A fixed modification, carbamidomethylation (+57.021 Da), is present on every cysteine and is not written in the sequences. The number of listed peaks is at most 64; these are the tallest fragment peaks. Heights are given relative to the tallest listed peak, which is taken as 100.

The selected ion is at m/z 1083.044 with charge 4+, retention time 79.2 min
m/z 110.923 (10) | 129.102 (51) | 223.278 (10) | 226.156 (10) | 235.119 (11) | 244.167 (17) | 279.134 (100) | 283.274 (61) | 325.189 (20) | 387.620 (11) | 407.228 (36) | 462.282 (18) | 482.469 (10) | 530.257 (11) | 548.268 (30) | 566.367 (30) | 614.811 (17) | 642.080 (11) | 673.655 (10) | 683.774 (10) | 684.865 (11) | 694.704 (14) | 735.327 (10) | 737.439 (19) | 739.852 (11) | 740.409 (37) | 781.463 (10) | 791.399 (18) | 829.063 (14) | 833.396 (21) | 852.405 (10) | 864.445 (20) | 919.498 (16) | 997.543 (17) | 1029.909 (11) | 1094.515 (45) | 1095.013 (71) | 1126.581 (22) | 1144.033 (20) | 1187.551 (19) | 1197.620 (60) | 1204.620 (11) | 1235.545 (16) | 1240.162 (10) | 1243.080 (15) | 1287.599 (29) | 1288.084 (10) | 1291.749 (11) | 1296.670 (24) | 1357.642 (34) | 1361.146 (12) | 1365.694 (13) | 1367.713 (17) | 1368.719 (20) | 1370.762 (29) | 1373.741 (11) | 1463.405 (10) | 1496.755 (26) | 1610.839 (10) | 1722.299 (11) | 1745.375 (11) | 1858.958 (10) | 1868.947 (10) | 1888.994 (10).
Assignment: KSSTGSPTSPLNAEKLESEEDVSQAFLEAVAEEKPHVKPY [fairly confident]
Modifications: none | Calculated monoisotopic mass: 4328.1336 Da | Intensity explained: 55% | Cleavages seen: 17 of 39 | Protein: Myosin light chain kinase, smooth muscle (MYLK, Q15746) | Species: Homo sapiens | Neutral mass: 4328.147 Da
Marked peaks: 279.134: y2 | 407.228: y3 | 740.409: y6 | 997.543: y8 | 1126.581: y9 | 1197.620: y10 | 1296.670: y11 | 1367.713: y12 | 1496.755: y13 | 548.268: b6 | 833.396: b9 | 614.811: b13^2+ | 1357.642: b14 | 864.445: b17^2+ | 1094.515: b21^2+ | 1144.033: b22^2+ | 1187.551: b23^2+ | 530.257: b6-H2O | 791.399: b16-NH3^2+ | 1243.080: b24-NH3^2+ | 1722.299: b33-H2O^2+ | 226.156: int KP | 235.119: int PH | 462.282: int KPHV | 1095.013: b21^2+ M+1 | 1368.719: y12 M+1

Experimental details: Organism: Homo sapiens. Experimental condition: clinical group: histologically normal; time: adult; material: urinary bladder; extract: basic reversed-phase peptide fractionation; method: basic reversed-phase fractionation, LTQ Orbitrap Elite; fraction: 07. Acquired with HCD fragmentation.